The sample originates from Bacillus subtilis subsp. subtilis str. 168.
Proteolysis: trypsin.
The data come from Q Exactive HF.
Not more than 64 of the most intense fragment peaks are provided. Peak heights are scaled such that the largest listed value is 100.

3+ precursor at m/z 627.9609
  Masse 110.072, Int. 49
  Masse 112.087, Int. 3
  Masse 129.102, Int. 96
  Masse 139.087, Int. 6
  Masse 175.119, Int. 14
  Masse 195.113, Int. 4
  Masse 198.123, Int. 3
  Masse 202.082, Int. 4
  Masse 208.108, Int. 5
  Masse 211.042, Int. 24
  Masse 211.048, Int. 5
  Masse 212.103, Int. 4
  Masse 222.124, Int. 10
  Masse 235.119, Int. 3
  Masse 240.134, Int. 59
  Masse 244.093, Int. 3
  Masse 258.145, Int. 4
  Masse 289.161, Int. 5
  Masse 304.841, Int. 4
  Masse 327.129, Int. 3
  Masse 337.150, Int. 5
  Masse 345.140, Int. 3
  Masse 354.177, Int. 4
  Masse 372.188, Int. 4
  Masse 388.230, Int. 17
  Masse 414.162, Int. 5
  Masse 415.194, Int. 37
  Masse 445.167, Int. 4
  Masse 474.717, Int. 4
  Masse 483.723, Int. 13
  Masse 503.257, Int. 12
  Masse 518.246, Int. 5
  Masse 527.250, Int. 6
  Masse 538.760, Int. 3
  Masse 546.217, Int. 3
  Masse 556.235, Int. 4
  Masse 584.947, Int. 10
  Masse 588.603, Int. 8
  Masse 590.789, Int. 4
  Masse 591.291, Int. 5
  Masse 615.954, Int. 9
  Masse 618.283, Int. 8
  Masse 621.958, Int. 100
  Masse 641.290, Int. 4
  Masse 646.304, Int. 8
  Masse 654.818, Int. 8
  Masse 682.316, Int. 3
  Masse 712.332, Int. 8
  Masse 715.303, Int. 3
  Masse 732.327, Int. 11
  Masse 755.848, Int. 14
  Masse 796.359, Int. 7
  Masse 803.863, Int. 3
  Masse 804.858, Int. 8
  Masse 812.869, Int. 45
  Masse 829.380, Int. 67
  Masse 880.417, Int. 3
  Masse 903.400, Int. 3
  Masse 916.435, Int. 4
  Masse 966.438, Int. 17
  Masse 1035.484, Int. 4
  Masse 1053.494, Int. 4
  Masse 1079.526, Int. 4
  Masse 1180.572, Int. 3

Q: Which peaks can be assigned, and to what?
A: 110.072 is imm H, 112.087 is imm R-NH3, 175.119 is y1, 202.082 is int(NS), 212.103 is int(PN), 235.119 is int(HP), 240.134 is b2-H2O, 244.093 is int(DQ), 258.145 is b2, 289.161 is y2, 327.129 is int(PND), 345.140 is int(DQT), 354.177 is b3-H2O, 372.188 is b3, 388.230 is y3, 415.194 is y7++, 445.167 is int(NSDQ), 474.717 is y8-H2O++, 483.723 is y8++, 503.257 is y4, 518.246 is b9-H2O++, 527.250 is b9++, 556.235 is b5-H2O, 584.947 is y15+++, 590.789 is y10++, 591.291 is y10++ isotope, 618.283 is y5, 621.958 is precursor-H2O+++, 646.304 is y11-NH3++, 654.818 is y11++, 712.332 is y12++, 715.303 is y6-NH3, 732.327 is y6, 755.848 is y13++, 803.863 is y14-H2O++, 812.869 is y14++, 829.380 is y7, 916.435 is b8, 966.438 is y8, 1035.484 is b9-H2O, 1053.494 is b9, 1079.526 is y9, 1180.572 is y10

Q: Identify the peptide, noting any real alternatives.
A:
1. EKNSDQTIHPNDDVNR (99%)